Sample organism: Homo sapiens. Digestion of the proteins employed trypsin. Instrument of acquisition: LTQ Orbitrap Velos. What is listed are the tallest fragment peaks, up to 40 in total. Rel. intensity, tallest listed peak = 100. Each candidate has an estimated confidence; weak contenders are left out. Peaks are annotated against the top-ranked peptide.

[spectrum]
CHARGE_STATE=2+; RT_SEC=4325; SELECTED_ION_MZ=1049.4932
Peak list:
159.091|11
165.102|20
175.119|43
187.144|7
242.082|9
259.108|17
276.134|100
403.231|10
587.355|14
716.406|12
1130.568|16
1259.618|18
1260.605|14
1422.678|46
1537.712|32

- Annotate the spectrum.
  m/z 175.119: y1+
m/z 403.231: y3+
m/z 587.355: y5+
m/z 716.406: y6+
m/z 1130.568: y10+
m/z 1259.618: y11+
m/z 1422.678: y12+
m/z 1537.712: y13+
m/z 276.134: b2+
m/z 259.108: b2-NH3+
m/z 159.091: Imm-W

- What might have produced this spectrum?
  1. FQVWDYEEGEVEALLDR, firm

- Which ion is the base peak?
  The ion observed at m/z 276.134 is b2+. It represents the first 2 residues (FQ), charge 1+.

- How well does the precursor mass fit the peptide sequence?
  Theoretical m/z 1049.4918; mass error +1.3 ppm.

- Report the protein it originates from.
  5-hydroxymethyl-dUMP N-hydrolase (DNPH1, O43598), residues 140 to 156.

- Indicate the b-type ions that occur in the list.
  b2.